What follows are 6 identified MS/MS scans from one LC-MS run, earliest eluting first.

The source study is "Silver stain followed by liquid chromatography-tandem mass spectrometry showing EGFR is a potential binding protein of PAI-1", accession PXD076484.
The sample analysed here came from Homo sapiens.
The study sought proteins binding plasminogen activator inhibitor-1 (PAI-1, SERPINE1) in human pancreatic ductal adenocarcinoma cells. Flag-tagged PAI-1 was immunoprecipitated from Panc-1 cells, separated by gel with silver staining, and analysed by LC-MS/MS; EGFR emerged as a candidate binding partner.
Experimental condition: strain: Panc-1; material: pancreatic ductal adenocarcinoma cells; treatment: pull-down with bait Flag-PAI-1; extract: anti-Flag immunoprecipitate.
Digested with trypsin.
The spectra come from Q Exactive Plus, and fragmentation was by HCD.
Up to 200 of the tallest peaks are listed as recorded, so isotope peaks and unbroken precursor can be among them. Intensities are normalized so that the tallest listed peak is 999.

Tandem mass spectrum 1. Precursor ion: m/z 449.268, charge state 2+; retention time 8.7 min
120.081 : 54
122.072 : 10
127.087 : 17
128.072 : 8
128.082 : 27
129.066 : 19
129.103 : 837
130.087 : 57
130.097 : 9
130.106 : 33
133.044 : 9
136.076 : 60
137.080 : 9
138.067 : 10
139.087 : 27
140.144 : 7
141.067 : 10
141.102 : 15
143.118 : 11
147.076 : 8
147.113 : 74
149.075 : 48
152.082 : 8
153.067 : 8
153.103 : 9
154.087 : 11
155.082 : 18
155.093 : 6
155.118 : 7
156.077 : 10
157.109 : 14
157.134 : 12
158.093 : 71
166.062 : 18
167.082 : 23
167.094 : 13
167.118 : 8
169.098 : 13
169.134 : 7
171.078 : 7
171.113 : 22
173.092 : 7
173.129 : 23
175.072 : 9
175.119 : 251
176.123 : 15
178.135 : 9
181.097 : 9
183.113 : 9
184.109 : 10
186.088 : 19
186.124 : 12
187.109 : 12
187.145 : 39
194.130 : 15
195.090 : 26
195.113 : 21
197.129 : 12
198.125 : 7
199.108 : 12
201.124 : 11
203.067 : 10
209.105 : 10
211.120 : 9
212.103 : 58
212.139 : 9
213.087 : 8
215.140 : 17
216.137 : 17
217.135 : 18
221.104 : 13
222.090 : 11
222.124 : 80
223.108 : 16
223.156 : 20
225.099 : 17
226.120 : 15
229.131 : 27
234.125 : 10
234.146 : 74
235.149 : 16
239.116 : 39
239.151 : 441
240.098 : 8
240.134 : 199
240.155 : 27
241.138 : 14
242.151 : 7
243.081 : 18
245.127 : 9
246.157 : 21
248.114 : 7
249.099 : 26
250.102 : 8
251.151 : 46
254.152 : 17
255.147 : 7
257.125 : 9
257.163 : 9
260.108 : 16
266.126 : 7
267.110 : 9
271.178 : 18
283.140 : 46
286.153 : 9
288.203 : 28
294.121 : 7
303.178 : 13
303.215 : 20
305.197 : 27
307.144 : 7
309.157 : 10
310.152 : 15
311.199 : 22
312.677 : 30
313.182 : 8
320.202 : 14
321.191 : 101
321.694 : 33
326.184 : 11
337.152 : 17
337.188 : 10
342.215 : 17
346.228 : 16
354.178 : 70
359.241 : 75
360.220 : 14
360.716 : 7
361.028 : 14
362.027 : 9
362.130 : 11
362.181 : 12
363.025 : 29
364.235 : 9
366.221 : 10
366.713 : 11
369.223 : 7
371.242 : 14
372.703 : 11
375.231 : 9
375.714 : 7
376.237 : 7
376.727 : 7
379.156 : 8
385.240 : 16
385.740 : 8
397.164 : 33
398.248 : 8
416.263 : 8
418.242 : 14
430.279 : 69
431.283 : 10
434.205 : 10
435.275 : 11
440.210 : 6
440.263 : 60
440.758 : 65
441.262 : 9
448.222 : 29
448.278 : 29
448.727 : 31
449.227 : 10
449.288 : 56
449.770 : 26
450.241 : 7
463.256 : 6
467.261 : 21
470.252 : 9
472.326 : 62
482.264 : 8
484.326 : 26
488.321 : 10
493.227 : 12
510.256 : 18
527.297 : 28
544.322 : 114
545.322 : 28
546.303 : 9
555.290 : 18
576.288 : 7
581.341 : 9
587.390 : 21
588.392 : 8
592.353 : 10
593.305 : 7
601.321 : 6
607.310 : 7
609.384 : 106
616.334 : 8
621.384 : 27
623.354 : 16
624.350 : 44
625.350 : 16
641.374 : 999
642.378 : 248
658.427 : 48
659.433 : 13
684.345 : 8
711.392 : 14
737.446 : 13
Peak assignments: y1 (175.119), y2 (288.203), y3 (359.241), y4 (430.279), y5 (544.322), y6 (641.374), y6²⁺ (321.191), y7²⁺ (385.240), b2 (257.163), y1-H2O (157.109), y1-NH3 (158.093), y2-NH3 (271.178), y3-NH3 (342.215), y5-NH3 (527.297), y6-NH3 (624.350), y6-NH3²⁺ (312.677), y7-NH3²⁺ (376.727), b2-H2O (239.151), b2-NH3 (240.134), b3-NH3 (337.188), b4-NH3²⁺ (226.120), b6-NH3 (593.305), precursor-H2O²⁺ (440.263), precursor-NH3²⁺ (440.758), internal PN-CO (184.109), internal NA (186.088), internal PN (212.103), internal NAA (257.125), internal PNA (283.140), internal PNAA (354.178), internal PNAAI (467.261), y1 13C (176.123), b2-H2O 13C (240.155), b2-NH3 13C (241.138), y6-NH3²⁺ 13C (313.182), y6²⁺ 13C (321.694), y7²⁺ 13C (385.740), y4 13C (431.283), precursor-NH3²⁺ 13C (441.262), y5 13C (545.322), y6-NH3 13C (625.350), y6 13C (642.378)
Peptide call: QKPNAAIR
Estimated probability: 99%

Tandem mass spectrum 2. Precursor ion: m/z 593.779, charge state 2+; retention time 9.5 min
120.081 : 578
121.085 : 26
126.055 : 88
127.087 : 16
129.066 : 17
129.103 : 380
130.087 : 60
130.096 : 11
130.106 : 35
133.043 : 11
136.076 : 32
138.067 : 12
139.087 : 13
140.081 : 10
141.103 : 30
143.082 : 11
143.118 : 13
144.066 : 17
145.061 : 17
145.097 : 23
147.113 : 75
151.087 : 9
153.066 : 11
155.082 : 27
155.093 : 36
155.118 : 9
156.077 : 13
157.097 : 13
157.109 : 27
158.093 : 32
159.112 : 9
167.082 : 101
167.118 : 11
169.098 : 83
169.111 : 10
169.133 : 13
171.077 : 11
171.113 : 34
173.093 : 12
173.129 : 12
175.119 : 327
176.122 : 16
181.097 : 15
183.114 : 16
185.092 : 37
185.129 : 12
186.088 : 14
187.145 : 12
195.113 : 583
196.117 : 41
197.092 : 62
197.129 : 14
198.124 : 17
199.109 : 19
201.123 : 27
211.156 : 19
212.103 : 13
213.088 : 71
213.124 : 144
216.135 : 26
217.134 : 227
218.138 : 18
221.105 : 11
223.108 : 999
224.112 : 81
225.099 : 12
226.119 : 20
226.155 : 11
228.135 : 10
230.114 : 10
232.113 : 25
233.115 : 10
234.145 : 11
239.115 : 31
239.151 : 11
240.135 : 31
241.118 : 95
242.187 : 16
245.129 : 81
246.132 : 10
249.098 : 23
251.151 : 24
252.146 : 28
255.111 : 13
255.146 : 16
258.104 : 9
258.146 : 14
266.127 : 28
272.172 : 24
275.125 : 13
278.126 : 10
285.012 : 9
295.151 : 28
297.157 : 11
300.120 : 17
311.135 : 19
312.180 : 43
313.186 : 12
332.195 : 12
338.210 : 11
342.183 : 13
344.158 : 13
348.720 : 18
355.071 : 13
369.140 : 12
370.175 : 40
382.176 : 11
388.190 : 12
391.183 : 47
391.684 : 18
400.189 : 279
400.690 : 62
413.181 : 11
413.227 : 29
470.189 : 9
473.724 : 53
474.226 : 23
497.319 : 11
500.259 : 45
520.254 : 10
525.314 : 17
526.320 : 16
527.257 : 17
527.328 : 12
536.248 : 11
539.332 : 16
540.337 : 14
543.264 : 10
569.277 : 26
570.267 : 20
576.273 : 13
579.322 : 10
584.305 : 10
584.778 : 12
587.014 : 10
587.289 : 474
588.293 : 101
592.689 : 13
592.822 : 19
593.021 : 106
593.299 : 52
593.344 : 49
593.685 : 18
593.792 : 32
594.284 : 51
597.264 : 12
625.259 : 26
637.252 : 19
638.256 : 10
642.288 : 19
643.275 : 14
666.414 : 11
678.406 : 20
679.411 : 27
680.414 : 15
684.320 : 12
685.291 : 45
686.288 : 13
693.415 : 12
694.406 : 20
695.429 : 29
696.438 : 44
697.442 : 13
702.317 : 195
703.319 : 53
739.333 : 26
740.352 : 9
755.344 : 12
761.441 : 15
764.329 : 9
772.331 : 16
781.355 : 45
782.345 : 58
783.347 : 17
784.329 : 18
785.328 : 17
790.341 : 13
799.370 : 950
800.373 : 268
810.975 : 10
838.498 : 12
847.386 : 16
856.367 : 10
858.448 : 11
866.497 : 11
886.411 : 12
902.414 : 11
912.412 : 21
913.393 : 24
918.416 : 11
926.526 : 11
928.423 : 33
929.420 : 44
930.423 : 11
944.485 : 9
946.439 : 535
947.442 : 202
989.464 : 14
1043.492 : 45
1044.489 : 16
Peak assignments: y1 (175.119), y2 (312.180), y3 (413.227), y4 (500.259), y5 (587.289), y6 (702.317), y7 (799.370), y7²⁺ (400.189), y8 (946.439), y8²⁺ (473.724), y9 (1043.492), b1 (144.066), b2 (241.118), b3 (388.190), y1-H2O (157.109), y1-NH3 (158.093), y2-NH3 (295.151), y5-H2O (569.277), y5-NH3 (570.267), y6-NH3 (685.291), y7-H2O (781.355), y7-NH3 (782.345), y7-H2O²⁺ (391.183), y8-H2O (928.423), y8-NH3 (929.420), b2-H2O (223.108), b3-H2O (370.175), a2 (213.124), precursor-H2O²⁺ (584.778), internal PD-CO (185.092), internal PD (213.088), internal PF-CO (217.134), internal TH-H2O (221.105), internal TH (239.115), internal PF (245.129), internal PDS (300.120), internal PFP (342.183), internal SSTH (413.181), internal PDSSTH (625.259), imm. F (120.081), imm. F 13C (121.085), y1 13C (176.122), internal PF-CO 13C (218.138), b2-H2O 13C (224.112), internal PF 13C (246.132), y2 13C (313.186), y7-H2O²⁺ 13C (391.684), y7²⁺ 13C (400.690), y8²⁺ 13C (474.226), y5 13C (588.293), y6-NH3 13C (686.288), y6 13C (703.319), y7-NH3 13C (783.347), y7 13C (800.373), y8-NH3 13C (930.423), y8 13C (947.442), y9 13C (1044.489)
Peptide call: (ac)-TPFPDSSTHR
Estimated probability: 90%

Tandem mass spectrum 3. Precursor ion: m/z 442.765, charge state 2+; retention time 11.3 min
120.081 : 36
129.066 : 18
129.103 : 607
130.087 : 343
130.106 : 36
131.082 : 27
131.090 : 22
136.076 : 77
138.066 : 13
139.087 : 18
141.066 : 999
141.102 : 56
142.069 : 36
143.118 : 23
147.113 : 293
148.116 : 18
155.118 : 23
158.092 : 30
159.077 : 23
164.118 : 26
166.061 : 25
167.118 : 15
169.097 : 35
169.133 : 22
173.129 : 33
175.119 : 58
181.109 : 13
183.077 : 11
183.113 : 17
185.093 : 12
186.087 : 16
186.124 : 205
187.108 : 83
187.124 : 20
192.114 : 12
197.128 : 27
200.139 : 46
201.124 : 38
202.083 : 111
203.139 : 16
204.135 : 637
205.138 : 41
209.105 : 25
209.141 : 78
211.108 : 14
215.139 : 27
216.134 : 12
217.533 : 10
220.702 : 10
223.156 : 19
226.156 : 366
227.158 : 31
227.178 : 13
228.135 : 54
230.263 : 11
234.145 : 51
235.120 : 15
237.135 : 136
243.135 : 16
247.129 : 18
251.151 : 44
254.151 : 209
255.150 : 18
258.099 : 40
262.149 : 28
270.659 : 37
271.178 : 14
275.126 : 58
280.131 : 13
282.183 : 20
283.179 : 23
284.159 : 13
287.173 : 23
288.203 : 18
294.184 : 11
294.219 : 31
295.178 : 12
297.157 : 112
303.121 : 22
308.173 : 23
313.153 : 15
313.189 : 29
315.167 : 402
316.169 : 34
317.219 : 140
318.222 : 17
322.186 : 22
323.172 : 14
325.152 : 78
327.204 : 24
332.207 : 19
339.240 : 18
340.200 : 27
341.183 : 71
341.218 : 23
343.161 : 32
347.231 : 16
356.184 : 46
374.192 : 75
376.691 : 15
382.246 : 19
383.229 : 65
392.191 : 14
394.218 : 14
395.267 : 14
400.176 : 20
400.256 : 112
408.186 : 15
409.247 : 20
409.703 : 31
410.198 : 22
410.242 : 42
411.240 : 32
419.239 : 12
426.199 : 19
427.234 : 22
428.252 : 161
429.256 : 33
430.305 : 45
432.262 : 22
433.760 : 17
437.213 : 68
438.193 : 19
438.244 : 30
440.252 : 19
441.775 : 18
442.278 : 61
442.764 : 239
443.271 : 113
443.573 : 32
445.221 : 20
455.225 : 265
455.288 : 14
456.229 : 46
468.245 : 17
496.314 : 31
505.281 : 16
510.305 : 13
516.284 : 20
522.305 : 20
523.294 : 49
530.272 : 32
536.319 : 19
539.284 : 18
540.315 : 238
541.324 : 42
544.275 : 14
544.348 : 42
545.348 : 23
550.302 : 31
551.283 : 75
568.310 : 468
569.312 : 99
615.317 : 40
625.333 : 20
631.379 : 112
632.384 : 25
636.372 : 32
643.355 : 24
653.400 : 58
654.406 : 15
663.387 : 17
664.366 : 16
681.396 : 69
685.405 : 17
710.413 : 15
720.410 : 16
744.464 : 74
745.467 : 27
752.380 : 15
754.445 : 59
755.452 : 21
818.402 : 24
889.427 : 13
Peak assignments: y1 (147.113), y3 (317.219), y4 (430.305), y5 (544.348), y6 (631.379), y7 (744.464), b2 (141.066), b3 (254.151), b4 (341.183), b5 (455.225), b6 (568.310), b7 (625.333), y1-H2O (129.103), y1-NH3 (130.087), b4-H2O (323.172), b5-H2O (437.213), b6-H2O (550.302), b6-NH3 (551.283), b8-H2O (720.410), a3 (226.156), a4 (313.189), a5 (427.234), a6 (540.315), precursor-H2O²⁺ (433.760), precursor²⁺ (442.764), internal LS-CO (173.129), internal LS-H2O (183.113), internal NL-CO (200.139), internal LS (201.124), internal SN (202.083), internal NL (228.135), internal LSN-H2O (297.157), internal LSN (315.167), internal LSNL (428.252), y1-H2O 13C (130.106), y1-NH3 13C (131.090), b2 13C (142.069), y1 13C (148.116), a3 13C (227.158), internal LSN 13C (316.169), y3 13C (318.222), internal LSNL 13C (429.256), b5 13C (456.229), a6 13C (541.324), y5 13C (545.348), b6 13C (569.312), y6 13C (632.384), y7 13C (745.467)
Peptide call: (+26)-GGLSNLGIK
Estimated probability: 85%

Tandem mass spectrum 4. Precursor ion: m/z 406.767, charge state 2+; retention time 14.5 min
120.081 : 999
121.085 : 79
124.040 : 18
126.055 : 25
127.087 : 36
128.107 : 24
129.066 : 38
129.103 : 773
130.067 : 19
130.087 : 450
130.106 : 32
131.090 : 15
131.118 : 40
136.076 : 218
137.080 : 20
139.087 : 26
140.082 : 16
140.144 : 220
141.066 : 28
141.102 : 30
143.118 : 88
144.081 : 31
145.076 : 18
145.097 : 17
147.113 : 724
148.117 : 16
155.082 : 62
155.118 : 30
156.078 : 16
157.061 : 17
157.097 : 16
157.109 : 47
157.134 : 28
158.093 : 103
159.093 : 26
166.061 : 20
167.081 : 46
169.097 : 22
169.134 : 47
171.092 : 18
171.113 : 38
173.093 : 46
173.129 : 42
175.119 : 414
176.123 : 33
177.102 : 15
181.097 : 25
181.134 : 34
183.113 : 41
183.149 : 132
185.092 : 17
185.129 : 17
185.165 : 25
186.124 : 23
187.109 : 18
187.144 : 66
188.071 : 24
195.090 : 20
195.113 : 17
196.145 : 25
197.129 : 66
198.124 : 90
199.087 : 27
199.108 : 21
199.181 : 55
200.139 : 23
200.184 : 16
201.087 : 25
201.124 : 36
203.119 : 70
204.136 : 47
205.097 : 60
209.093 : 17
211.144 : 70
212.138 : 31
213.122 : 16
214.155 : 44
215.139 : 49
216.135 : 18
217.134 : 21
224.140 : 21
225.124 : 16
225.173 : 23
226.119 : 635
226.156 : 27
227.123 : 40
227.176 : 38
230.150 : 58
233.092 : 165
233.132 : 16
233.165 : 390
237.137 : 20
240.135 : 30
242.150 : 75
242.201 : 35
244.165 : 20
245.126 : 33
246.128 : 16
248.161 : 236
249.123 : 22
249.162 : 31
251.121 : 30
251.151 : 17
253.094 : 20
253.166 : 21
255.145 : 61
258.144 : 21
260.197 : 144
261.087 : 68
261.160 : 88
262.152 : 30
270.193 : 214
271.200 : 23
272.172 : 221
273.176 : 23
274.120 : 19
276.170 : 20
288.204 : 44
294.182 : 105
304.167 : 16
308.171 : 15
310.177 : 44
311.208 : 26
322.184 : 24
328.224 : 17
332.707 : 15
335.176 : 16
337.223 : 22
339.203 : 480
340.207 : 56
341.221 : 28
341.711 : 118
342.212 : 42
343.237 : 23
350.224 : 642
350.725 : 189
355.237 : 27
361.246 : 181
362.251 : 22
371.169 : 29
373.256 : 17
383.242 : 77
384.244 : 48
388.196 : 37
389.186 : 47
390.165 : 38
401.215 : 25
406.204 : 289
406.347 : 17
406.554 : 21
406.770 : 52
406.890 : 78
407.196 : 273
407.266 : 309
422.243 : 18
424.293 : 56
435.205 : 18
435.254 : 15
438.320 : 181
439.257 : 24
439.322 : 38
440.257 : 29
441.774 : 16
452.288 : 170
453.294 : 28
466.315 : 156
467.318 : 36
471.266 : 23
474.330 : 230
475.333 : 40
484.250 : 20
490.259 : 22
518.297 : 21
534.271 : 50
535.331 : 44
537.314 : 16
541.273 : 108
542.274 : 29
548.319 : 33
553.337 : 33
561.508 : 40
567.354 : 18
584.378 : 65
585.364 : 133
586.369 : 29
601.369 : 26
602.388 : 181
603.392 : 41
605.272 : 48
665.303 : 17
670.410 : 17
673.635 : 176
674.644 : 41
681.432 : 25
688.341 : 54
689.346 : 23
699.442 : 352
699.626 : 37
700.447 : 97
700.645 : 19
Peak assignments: y1 (147.113), y2 (248.161), y3 (361.246), y4 (474.330), y5 (602.388), y6 (699.442), y6²⁺ (350.224), b2 (211.144), b3 (339.203), b4 (452.288), y1-H2O (129.103), y1-NH3 (130.087), y2-H2O (230.150), y3-H2O (343.237), y5-H2O (584.378), y5-NH3 (585.364), y6-H2O (681.432), y6-H2O²⁺ (341.221), y6-NH3²⁺ (341.711), a2 (183.149), a3 (311.208), a4 (424.293), precursor²⁺ (406.770), internal ILT (328.224), internal QIL (355.237), internal PQILT (553.337), y1-H2O 13C (130.106), y1-NH3 13C (131.090), y1 13C (148.117), y2 13C (249.162), b3 13C (340.207), y6-NH3²⁺ 13C (342.212), y6²⁺ 13C (350.725), y3 13C (362.251), b4 13C (453.294), y4 13C (475.333), y5-NH3 13C (586.369), y5 13C (603.392), y6 13C (700.447)
Peptide call: IPQILTK
Estimated probability: 90%

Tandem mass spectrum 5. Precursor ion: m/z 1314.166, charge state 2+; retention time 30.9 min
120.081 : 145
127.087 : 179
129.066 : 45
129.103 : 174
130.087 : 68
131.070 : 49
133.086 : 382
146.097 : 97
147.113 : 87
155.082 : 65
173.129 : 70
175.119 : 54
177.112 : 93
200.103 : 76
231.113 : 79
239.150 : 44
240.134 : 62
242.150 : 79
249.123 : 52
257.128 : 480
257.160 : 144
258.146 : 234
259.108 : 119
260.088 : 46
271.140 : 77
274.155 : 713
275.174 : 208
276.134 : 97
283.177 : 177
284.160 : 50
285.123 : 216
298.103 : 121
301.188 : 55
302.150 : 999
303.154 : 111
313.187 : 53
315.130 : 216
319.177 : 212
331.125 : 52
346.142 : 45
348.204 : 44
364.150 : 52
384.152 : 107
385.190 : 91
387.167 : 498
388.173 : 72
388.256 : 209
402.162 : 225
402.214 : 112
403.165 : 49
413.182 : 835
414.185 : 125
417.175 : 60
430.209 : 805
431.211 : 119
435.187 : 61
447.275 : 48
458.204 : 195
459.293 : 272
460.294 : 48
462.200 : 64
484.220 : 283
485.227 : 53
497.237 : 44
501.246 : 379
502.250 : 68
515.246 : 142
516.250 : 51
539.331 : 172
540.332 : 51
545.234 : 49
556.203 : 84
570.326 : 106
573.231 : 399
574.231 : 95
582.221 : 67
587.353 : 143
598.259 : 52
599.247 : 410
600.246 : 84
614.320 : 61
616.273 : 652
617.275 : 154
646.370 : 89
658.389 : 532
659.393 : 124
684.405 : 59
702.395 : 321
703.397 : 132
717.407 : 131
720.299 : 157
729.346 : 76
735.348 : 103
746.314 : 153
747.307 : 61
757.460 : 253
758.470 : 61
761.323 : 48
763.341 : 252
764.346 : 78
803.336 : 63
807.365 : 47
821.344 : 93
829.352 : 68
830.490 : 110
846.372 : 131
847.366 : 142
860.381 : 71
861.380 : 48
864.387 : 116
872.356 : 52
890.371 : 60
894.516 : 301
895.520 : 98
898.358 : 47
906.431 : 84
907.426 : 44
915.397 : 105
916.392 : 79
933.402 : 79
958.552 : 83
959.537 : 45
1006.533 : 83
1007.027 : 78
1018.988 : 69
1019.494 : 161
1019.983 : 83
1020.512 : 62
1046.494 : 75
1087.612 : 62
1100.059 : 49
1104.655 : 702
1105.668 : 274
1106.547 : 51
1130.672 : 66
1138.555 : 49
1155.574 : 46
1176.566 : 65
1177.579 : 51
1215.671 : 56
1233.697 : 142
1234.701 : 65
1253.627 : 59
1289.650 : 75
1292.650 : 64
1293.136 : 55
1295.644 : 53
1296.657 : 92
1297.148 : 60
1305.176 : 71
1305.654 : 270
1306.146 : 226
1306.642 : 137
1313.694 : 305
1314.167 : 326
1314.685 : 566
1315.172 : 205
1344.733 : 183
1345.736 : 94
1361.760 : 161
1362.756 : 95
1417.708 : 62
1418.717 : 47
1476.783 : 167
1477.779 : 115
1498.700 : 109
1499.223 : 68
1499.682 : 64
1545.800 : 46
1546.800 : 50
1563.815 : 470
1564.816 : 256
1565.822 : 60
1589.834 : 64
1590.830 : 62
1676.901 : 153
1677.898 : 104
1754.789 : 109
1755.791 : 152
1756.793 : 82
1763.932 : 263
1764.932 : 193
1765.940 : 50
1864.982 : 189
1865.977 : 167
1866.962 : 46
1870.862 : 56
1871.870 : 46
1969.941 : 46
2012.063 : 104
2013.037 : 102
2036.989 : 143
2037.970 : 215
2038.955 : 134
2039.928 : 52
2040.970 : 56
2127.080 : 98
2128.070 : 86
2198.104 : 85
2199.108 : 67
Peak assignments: y1 (147.113), y2 (275.174), y3 (388.256), y4 (459.293), y5 (587.353), y6 (658.389), y7 (757.460), y8 (894.516), y10 (1104.655), y11 (1233.697), y12 (1361.760), y13 (1476.783), y14 (1563.815), y15 (1676.901), y16 (1763.932), y17 (1864.982), y18 (2012.063), y18²⁺ (1006.533), y19 (2127.080), y20 (2198.104), b1 (155.082), b2 (302.150), b3 (430.209), b4 (501.246), b5 (616.273), b6 (763.341), b7 (864.387), b16 (1870.862), b17 (1969.941), b18 (2040.970), y1-H2O (129.103), y1-NH3 (130.087), y2-H2O (257.160), y2-NH3 (258.146), y5-NH3 (570.326), y12-NH3 (1344.733), y14-H2O (1545.800), y14-NH3 (1546.800), b2-NH3 (285.123), b3-NH3 (413.182), b4-NH3 (484.220), b5-H2O (598.259), b5-NH3 (599.247), b6-NH3 (746.314), b7-H2O (846.372), b7-NH3 (847.366), b9-H2O (1046.494), a1 (127.087), a2 (274.155), a3 (402.214), a6 (735.348), precursor-NH3²⁺ (1305.654), precursor²⁺ (1314.167), internal QA (200.103), internal FT-H2O (231.113), internal LQ (242.150), internal FT (249.123), internal AQA (271.140), internal FQ (276.134), internal QAL (313.187), internal QAD (315.130), internal SDQ (331.125), internal DFT-H2O (346.142), internal PLH (348.204), internal DFT (364.150), internal ADFT (435.187), internal PLHV (447.275), internal FQAD (462.200), internal PLHVAQ (646.370), imm. F (120.081), b2 13C (303.154), b3-NH3 13C (414.185), b3 13C (431.211), y4 13C (460.294), b4-NH3 13C (485.227), b4 13C (502.250), b5-NH3 13C (600.246), b5 13C (617.275), y6 13C (659.393), y7 13C (758.470), b6 13C (764.346), y8 13C (895.520), y18²⁺ 13C (1007.027), y10 13C (1105.668), y11 13C (1234.701), precursor-NH3²⁺ 13C (1306.146), precursor-NH3²⁺ 13C2 (1306.642), y12-NH3 13C (1345.736), y12 13C (1362.756), y13 13C (1477.779), y14 13C (1564.816), y14 13C2 (1565.822), y15 13C (1677.898), y16 13C (1764.932), y16 13C2 (1765.940), y17 13C (1865.977), b16 13C (1871.870), y19 13C (2128.070), y20 13C (2199.108)
Peptide call: (+26)-QFQADFTSLSDQEPLHVAQALQK
Estimated probability: 90%

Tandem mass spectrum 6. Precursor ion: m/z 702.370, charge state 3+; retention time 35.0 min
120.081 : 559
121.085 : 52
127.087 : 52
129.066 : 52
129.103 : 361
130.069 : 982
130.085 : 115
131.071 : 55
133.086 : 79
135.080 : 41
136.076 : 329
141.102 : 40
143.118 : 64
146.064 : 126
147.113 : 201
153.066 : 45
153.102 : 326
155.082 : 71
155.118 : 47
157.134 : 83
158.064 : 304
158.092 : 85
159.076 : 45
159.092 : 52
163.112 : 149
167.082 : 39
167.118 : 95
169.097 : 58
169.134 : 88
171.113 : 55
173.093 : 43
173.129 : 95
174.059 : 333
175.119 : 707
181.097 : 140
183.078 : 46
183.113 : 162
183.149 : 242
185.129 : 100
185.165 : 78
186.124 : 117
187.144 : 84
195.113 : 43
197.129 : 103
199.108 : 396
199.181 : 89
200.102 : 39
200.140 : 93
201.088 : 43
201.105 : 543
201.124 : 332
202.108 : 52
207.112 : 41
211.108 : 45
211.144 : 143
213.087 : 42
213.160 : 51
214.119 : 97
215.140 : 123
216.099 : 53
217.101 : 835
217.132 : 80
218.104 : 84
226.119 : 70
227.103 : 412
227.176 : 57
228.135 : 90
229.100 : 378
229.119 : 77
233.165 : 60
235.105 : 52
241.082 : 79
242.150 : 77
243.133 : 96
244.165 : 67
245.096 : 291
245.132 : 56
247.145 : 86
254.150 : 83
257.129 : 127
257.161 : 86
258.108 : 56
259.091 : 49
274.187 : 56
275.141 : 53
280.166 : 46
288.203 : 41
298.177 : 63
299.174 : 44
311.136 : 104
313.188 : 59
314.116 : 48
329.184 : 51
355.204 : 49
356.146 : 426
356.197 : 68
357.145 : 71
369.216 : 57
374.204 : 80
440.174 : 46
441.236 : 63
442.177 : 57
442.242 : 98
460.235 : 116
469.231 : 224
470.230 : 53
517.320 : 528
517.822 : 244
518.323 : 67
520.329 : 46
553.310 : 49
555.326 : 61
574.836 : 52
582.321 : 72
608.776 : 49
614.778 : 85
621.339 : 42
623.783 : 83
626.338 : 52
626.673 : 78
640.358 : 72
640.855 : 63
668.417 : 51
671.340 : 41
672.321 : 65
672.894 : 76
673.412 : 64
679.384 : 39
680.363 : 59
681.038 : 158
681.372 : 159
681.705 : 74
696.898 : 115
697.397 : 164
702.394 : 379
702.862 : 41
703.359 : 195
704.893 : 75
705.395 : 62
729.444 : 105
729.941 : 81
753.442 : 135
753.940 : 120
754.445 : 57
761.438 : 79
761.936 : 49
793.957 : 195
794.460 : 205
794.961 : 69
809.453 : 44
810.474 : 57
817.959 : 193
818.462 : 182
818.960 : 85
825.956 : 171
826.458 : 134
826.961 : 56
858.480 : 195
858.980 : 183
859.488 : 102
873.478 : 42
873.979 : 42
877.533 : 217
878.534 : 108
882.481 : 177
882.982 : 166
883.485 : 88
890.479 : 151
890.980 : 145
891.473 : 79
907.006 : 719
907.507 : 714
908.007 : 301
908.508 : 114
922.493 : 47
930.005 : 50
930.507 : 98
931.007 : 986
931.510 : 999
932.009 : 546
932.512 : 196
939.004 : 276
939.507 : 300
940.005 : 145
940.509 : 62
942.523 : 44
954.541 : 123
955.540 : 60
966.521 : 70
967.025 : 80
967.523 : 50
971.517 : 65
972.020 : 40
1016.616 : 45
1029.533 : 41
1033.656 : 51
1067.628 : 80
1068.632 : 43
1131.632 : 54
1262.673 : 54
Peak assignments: y1 (175.119), y2 (274.187), y4 (520.329), y7 (877.533), y8²⁺ (517.320), y9²⁺ (574.836), y10²⁺ (640.358), y11²⁺ (696.898), y12²⁺ (753.442), y13²⁺ (817.959), y14²⁺ (882.481), y15²⁺ (931.007), y16²⁺ (966.521), b1 (174.059), b2 (245.096), y1-NH3 (158.092), y2-NH3 (257.161), y9-NH3 (1131.632), y10-NH3 (1262.673), y13-NH3²⁺ (809.453), y14-H2O²⁺ (873.478), y15-NH3²⁺ (922.493), a1 (146.064), a2 (217.101), internal PEE (356.146), internal PEEI (469.231), imm. F (120.081), imm. F 13C (121.085), a2 13C (218.104), internal PEEI 13C (470.230), y8²⁺ 13C (517.822), y8²⁺ 13C2 (518.323), y10²⁺ 13C (640.855), y11²⁺ 13C (697.397), y12²⁺ 13C (753.940), y12²⁺ 13C2 (754.445), y13²⁺ 13C (818.462), y13²⁺ 13C2 (818.960), y14-H2O²⁺ 13C (873.979), y7 13C (878.534), y14²⁺ 13C (882.982), y14²⁺ 13C2 (883.485), y15²⁺ 13C (931.510), y15²⁺ 13C2 (932.009), y15²⁺ 13C3 (932.512), y16²⁺ 13C (967.025), y16²⁺ 13C2 (967.523)
Peptide call: (ac)-MAPEEIIMDRPFLFVVR
Estimated probability: 90%